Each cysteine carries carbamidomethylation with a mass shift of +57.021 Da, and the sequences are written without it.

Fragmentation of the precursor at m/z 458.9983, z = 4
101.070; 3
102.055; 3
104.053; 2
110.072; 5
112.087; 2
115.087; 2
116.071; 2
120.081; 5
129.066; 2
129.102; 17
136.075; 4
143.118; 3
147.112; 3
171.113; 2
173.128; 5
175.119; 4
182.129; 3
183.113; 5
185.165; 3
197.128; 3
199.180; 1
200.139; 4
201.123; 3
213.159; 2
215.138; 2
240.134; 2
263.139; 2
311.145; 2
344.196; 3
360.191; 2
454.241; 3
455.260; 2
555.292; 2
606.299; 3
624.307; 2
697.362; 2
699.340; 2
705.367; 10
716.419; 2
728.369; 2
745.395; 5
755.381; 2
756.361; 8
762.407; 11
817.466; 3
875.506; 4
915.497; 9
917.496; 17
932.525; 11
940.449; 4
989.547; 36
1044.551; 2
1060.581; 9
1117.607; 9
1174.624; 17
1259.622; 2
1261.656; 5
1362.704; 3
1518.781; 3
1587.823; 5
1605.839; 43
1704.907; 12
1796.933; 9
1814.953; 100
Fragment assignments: {"y1": 175.119, "y8": 875.506, "y9": 932.525, "y10": 989.547, "y11": 1060.581, "y12": 1117.607, "y13": 1174.624, "y14": 1261.656, "y15": 1362.704, "y17": 1605.839, "y18": 1704.907, "y6-H2O 2+": 344.196, "y7-NH3": 745.395, "y9-NH3": 915.497, "y17-H2O": 1587.823, "b4-NH3": 454.241, "b5-NH3": 555.292, "b7-NH3": 699.340, "b8-H2O": 755.381, "b8-NH3": 756.361, "b11-H2O": 940.449, "a1": 101.070, "a2": 200.139, "int. GA": 129.066, "int. GL-CO": 143.118, "int. GL": 171.113, "int. SL-CO": 173.128, "int. SL-H2O": 183.113, "int. SL": 201.123, "R-NH3 immonium": 112.087}
Call: QVSRTSGGAGGLGSLRSSR
How sure: secure
Close rivals: nothing close
Calculated monoisotopic mass: 1831.9613 Da
Share of listed intensity explained: 49%
Bonds covered: 11 of 18
Protein: Desmin (Des, P31001)
Location: 55-73
Precursor neutral mass: 1831.964 Da
Order taken from the database: S3-R4, L12-S18

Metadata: organism=Mus musculus. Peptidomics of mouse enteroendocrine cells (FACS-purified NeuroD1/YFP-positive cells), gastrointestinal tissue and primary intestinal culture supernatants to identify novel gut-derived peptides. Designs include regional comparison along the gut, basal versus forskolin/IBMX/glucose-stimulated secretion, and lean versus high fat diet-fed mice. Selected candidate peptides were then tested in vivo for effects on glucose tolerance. Keep in mind that nobody digested this sample with a protease before measuring it. Data were collected on Q Exactive.